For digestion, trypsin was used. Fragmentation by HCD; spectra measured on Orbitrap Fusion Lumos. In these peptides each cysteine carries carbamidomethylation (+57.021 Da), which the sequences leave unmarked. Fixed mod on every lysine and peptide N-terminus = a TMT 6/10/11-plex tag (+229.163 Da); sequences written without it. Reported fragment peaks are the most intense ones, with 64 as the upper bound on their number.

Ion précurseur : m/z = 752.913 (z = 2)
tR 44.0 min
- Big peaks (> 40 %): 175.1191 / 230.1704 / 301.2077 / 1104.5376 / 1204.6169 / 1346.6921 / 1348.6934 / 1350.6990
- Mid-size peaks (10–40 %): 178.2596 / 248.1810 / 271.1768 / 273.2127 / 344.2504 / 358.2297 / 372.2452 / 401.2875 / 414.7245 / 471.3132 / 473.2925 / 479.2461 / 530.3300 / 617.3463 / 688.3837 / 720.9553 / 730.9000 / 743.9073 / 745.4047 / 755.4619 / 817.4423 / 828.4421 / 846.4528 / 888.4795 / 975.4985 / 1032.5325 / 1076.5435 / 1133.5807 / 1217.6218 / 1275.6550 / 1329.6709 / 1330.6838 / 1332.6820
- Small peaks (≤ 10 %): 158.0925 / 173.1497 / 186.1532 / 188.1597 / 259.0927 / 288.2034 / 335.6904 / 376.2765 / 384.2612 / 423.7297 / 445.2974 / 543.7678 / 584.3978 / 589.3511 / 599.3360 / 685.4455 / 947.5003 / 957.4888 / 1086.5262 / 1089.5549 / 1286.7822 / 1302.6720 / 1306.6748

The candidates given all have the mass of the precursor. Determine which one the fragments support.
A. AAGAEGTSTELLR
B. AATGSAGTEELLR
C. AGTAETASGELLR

Option B.

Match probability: 0.99
Fragment ions: 230.1704 = tag ion, 1104.5376 = b10, 175.1191 = y1, 1204.6169 = y12, 301.2077 = b1, 975.4985 = b9, 1133.5807 = y11, 1032.5325 = y10, 273.2127 = a1, 372.2452 = b2, 401.2875 = y3, 617.3463 = b5, 745.4047 = b7, 688.3837 = b6, 846.4528 = b8, 530.3300 = y4, 1217.6218 = b11, 473.2925 = b3, 743.9073 = prec-18^2+, 344.2504 = a2, 271.1768 = y2-17, 1076.5435 = a10, 828.4421 = b8-18, 817.4423 = y7, 888.4795 = y8, 158.0925 = y1-17, 947.5003 = a9, 589.3511 = a5, 288.2034 = y2, 599.3360 = b5-18, 259.0927 = internal-EE, 445.2974 = a3, 957.4888 = b9-18, 384.2612 = y3-17, 1086.5262 = b10-18